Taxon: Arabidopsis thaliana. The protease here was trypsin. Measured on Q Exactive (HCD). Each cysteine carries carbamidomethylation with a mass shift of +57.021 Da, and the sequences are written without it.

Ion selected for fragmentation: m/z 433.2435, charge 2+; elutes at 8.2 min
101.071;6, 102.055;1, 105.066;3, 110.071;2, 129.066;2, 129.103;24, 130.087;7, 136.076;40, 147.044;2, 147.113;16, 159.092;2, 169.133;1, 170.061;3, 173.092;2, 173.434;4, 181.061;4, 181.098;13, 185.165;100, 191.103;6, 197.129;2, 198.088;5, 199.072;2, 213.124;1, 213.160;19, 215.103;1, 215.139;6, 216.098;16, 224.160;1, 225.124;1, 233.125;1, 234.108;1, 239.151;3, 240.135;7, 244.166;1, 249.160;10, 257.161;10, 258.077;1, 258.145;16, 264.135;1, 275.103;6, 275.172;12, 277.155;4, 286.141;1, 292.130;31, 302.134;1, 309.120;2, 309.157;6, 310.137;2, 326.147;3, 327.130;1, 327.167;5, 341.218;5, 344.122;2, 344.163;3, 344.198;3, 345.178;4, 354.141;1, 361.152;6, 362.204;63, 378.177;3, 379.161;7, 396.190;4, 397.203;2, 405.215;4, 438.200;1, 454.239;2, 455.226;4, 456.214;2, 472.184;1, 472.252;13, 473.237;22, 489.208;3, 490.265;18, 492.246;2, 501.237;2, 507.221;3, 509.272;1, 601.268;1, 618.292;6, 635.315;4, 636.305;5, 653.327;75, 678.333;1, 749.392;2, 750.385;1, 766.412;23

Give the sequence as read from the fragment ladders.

Neutral mass 864.472 Da (precursor m/z 433.2435, 2+).

y-ion series, C-terminus onward, starting at 19.018 (water plus a proton):
y1 147.113: +128.095 = K
y2 275.172: +128.059 = Q
y3 362.204: +87.032 = S
y4 490.265: +128.061 = Q
y5 653.327: +163.062 = Y
y6 766.412: +113.085 = L/I
End of the y ladder to MH+: 99.07 = V

The peptide in the match is VLYQSQK, at 864.471 Da by calculation. Note that the steps do not separate L from I.

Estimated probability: 0.99
Ion assignments:
Imm-Q 101.071
y1-H2O+ 129.103
y1-NH3+ 130.087
Imm-Y 136.076
y1+ 147.113
a2+ 185.165
int(QS-H2O) 198.088
b2+ 213.160
int(QS) 216.098
int(LY-CO) 249.160
y2-H2O+ 257.161
y2-NH3+ 258.145
int(YQ-CO) 264.135
y2+ 275.172
int(LY) 277.155
int(YQ) 292.130
y5++ 327.167
y3-H2O+ 344.198
y3-NH3+ 345.178
int(YQS-H2O) 361.152
y3+ 362.204
int(YQS) 379.161
int(LYQ) 405.215
y4-H2O+ 472.252
y4-NH3+ 473.237
y4+ 490.265
int(LYQS) 492.246
int(YQSQ) 507.221
y5-H2O+ 635.315
y5-NH3+ 636.305
y5+ 653.327
y6+ 766.412